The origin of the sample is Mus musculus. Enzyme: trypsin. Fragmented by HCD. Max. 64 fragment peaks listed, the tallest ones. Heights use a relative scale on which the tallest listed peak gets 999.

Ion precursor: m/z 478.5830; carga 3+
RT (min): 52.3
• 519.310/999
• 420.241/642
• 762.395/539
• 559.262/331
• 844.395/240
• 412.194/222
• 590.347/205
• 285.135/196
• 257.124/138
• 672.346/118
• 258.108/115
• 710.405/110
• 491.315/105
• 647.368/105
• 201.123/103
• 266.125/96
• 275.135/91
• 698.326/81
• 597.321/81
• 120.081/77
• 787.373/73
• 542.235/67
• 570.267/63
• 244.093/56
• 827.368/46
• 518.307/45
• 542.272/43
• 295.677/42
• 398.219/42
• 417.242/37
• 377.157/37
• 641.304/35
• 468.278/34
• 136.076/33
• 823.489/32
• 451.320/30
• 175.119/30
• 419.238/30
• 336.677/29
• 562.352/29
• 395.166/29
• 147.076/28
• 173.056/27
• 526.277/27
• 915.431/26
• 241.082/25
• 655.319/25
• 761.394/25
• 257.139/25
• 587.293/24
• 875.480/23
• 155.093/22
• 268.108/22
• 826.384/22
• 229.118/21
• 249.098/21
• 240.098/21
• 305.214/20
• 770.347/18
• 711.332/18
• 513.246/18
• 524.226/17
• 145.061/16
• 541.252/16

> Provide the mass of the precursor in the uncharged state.
1432.727 Da. Working: subtract the proton mass 1.00728 from the m/z, then multiply by 3.

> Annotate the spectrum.
147.076 -> y1 +Q, 275.135 -> y2 +Q, 412.194 -> y3 +H, 559.262 -> y4 +F, 672.346 -> y5 +I, 336.677 -> y5^2, 787.373 -> y6 +D, 844.395 -> y7 +G, 915.431 -> y8 +A, 420.241 -> b1 +[TMTpro]-D, 519.310 -> b2 +V, 590.347 -> b3 +A, 647.368 -> b4 +G, 762.395 -> b5 +D, 875.480 -> b6 +I, 257.124 -> y2-H2O, 258.108 -> y2-NH3, 395.166 -> y3-NH3, 541.252 -> y4-H2O, 542.235 -> y4-NH3, 655.319 -> y5-NH3, 770.347 -> y6-NH3, 826.384 -> y7-H2O, 827.368 -> y7-NH3, 491.315 -> a2, 562.352 -> a3, 145.061 -> internal-GD-CO, 173.056 -> internal-GD, 201.123 -> internal-DI-CO, 229.118 -> internal-DI, 244.093 -> internal-AGD, 257.139 -> internal-FH-CO, 266.125 -> internal-HQ, 285.135 -> internal-FH, 398.219 -> internal-IFH, 513.246 -> internal-DIFH, 526.277 -> internal-IFHQ, 120.081 -> imm F, 305.214 -> cleaved tag

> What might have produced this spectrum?
- [TMTpro]-DVAGDIFHQQ 0.99

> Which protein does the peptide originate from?
Glucose-6-phosphate 1-dehydrogenase X (G6pdx, Q00612), residues 375 to 384.

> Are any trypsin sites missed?
Zero missed sites.

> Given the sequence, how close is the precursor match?
The mass error is 0.0 ppm, as the calculated m/z is 478.5830.